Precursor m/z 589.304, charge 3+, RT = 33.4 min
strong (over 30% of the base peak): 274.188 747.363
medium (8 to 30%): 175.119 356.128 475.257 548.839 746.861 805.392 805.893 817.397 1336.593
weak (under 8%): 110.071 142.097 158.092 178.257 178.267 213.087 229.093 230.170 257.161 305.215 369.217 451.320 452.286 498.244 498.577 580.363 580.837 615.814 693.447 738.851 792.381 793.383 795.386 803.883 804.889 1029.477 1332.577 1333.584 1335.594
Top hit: [TMTpro]-FERPDGSHFDVR, probability 0.99
Modified residues: a TMTpro tag on the N-terminus; Chemical formula: C72[13C]7H117N21[15N]2O23; Monoisotopic mass: 1764.8868 Da; Share of listed intensity explained: 61%; Bond coverage: 6 of 11; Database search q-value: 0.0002; Protein match: Polymerase delta-interacting protein 2 (Poldip2, Q91VA6); Position in protein: 336-347; Protein's organism: Mus musculus; Order not fixed by the main ion series: E2-R3, P4-D5, G6-H8, F9-D10
Ion assignments: 110.07 (imm. H), 158.09 (y(1)-NH3), 175.12 (y(1)), 213.09 (internal PD), 257.16 (y(2)-NH3), 274.19 (y(2)), 305.22 (intact tag), 369.22 (b(3)²⁺), 452.29 (b(1)), 475.26 (b(5)²⁺), 615.81 (b(8)²⁺), 746.86 (b(10)²⁺), 747.36 (b(10)²⁺ M+1), 817.40 (y(7)), 1029.48 (y(9))

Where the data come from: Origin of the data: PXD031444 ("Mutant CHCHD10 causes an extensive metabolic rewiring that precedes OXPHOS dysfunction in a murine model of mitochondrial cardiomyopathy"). Organism: Mus musculus. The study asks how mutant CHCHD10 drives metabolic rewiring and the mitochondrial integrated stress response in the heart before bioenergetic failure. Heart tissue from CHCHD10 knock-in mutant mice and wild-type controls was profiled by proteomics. Recorded for this sample: material: heart. Proteolysis: trypsin. Spectra from Orbitrap Fusion Lumos, fragmentation method HCD.